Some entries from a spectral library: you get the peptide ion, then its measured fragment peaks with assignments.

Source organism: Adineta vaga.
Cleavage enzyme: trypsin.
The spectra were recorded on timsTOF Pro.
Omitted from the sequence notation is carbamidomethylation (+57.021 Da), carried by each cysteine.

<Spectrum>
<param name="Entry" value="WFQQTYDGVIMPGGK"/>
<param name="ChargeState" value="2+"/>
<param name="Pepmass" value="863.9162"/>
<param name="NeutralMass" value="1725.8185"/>
<m_z>234.127 276.134 289.135 306.160 334.156 340.196 358.209 394.159 445.181 462.214 471.241 479.243 489.249 490.194 508.204 551.237 573.242 579.273 589.264 590.272 593.347 602.333 607.273 608.272 646.307 663.322 666.827 673.310 674.262 674.293 676.261 688.338 689.332 691.321 697.342 701.405 730.402 748.359 748.850 758.427 775.327 781.354 792.341 837.368 845.894 846.391 854.387 854.903 855.402 859.445 865.903 873.447 888.416 905.444 988.494 1027.447 1029.497 1036.513 1119.531 1125.492 1137.565 1238.583 1265.621 1393.682</m_z>
<rel_int>8 6 6 17 14 7 100 5 13 39 7 7 61 5 14 5 8 6 12 29 9 30 11 12 6 6 9 12 6 10 8 31 8 20 20 7 13 11 6 20 7 5 5 6 5 7 12 32 41 14 11 34 7 5 13 8 10 28 30 8 31 7 9 5</rel_int>
<ion>"" "FQ internal" "" "a(2)+" "b(2)+" "y(4)-H2O+" "y(4)+" "" "" "b(3)+" "" "" "y(5)+" "" "QTYD internal" "" "b(4)-NH3+" "" "" "b(4)+" "" "y(6)+" "" "" "" "a(5)+" "" "b(5)-H2O+" "" "b(5)-NH3+" "" "y(13)-H2O++" "" "b(5)+" "y(13)++" "y(7)+" "" "" "" "y(8)+" "" "" "" "" "" "" "b(6)+" "precursor-H2O++" "precursor-NH3++" "" "" "y(9)+" "" "" "" "" "" "y(10)+" "" "b(9)+" "y(11)+" "b(10)+" "y(12)+" "y(13)+"</ion>
</Spectrum>
P(correct): 99%